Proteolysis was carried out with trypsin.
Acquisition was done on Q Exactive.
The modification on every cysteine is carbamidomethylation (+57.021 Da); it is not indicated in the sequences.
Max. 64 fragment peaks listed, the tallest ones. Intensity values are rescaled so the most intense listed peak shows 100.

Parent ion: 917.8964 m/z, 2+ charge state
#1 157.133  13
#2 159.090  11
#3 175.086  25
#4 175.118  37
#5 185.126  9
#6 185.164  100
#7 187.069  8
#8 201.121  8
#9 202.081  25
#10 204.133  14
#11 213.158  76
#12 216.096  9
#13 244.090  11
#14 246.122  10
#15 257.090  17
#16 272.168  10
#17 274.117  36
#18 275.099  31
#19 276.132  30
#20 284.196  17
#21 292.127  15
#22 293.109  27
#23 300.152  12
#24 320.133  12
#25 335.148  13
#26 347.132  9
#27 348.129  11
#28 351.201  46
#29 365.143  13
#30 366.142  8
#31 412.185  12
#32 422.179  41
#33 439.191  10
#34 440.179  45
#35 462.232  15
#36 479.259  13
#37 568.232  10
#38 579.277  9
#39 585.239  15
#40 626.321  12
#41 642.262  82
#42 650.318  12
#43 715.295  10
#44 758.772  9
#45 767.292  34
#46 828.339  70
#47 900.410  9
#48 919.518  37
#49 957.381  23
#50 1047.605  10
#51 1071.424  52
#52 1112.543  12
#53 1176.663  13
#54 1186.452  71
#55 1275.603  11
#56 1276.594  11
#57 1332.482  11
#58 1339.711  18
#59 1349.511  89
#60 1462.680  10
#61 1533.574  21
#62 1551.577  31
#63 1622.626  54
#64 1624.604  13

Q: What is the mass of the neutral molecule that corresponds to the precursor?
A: The expression (m/z − 1.00728) × 2 evaluates to 1833.778 Da.

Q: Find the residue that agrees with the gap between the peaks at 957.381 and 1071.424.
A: Gap: 114.043 | Match: asparagine (N) | Residue mass: 114.043

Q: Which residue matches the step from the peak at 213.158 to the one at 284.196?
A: With a residue mass of 71.037, alanine (A) matches the gap of 71.038.

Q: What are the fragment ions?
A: y1 +R = 175.118, y2 +C = 335.148, y3 +S = 422.179, y4 +Y = 585.239, y5 +G = 642.262, y6 +W = 828.339, y7 +E = 957.381, y8 +N = 1071.424, y9 +D = 1186.452, y10 +Y = 1349.511, y11 +W(+15.99) = 1551.577, y12 +A = 1622.626, b2 +LV = 213.158, b3 +A = 284.196, y10-17 = 1332.482, y11-18 = 1533.574, y11-18^2 = 767.292, a2 = 185.164, int. NE-28 = 216.096, int. NE = 244.090, int. AW(+15.99)-28 = 246.122, int. AW(+15.99) = 274.117, int. W(+15.99)Y = 366.142, Imm-W = 159.090

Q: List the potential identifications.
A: LVAW(+15.99)YDNEWGYSCR [90%]